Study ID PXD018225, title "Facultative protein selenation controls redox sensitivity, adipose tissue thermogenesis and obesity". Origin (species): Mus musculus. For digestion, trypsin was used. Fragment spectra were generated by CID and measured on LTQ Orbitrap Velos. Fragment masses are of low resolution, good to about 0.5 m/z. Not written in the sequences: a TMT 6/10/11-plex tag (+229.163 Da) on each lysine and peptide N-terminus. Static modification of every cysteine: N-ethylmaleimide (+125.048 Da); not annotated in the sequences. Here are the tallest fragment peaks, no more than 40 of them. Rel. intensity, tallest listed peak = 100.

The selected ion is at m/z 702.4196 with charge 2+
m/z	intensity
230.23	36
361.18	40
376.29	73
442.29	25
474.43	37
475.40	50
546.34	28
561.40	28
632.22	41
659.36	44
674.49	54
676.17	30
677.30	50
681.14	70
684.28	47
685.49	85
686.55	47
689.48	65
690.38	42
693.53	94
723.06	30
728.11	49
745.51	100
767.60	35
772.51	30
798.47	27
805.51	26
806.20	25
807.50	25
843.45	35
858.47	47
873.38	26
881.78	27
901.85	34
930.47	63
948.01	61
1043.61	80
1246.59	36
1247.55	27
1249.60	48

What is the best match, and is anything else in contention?
MLSAILTGVNR
Match confidence: firm
Lower-ranked matches: nothing close

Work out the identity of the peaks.
546.34 -> y5, 659.36 -> y6, 772.51 -> y7, 843.45 -> y8, 930.47 -> y9, 1043.61 -> y10, 361.18 -> b1, 561.40 -> b3, 632.22 -> b4, 745.51 -> b5, 858.47 -> b6, 693.53 -> parent-H2O++

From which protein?
CCAAT/enhancer-binding protein zeta (Cebpz, P53569), residues 482 to 492.